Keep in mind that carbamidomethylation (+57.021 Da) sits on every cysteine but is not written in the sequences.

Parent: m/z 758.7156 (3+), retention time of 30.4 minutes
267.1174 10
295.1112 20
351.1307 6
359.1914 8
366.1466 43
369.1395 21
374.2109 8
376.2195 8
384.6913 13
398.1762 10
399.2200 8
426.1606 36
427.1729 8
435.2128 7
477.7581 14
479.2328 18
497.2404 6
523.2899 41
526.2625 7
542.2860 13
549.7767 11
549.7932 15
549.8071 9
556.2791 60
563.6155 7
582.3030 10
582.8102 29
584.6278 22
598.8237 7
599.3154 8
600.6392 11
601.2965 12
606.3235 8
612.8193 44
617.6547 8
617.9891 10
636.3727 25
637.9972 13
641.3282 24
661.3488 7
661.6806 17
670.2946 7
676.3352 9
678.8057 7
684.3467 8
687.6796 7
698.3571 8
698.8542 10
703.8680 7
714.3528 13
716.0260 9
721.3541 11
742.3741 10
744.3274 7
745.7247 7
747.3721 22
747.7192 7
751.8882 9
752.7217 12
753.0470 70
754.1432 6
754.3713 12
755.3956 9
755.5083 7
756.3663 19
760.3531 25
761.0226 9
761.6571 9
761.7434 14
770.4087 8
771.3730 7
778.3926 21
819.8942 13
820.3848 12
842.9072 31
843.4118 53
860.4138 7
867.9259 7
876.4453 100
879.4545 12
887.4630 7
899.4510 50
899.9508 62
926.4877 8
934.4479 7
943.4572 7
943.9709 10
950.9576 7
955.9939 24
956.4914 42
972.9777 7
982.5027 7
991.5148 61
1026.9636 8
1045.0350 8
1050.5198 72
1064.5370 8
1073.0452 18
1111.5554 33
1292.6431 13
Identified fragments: b16²⁺ (876.4453); y9 (1050.5198); prec-NH3³⁺ (753.0470); b10²⁺ (556.2791); b11²⁺ (612.8193); y4 (523.2899); b10 (1111.5554); y5 (636.3727); b12²⁺ (641.3282); b15²⁺ (819.8942); b7²⁺ (384.6913); y11 (1292.6431); y7 (879.4545); prec-H2O³⁺ (752.7217); y10²⁺ (582.3030); b13²⁺ iso1 (698.8542); y16-NH3²⁺ (943.9709); y18²⁺ (1045.0350); y3-NH3 (359.1914); b19²⁺ (1064.5370); y6-NH3²⁺ (374.2109); b13²⁺ (698.3571); y3 (376.2195); b16-NH3²⁺ (867.9259); y16-H2O²⁺ (943.4572); b9 (982.5027); b8²⁺ (435.2128)
Plausible peptides:
1. ANKGPHYTLEIGNDQIFQTK (high, 90%)
Theoretical neutral mass: 2273.1440 Da | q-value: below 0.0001 | Neutral mass: 2273.125 Da

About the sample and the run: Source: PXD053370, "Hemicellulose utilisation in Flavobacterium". This sample is of Flavobacterium sp. F52 origin. Sample details: strain: DSM2064 (UW101); material: whole cells; medium: minimal A medium with xyloglucan. Enzyme used for proteolysis: trypsin. The instrument used was Orbitrap Fusion.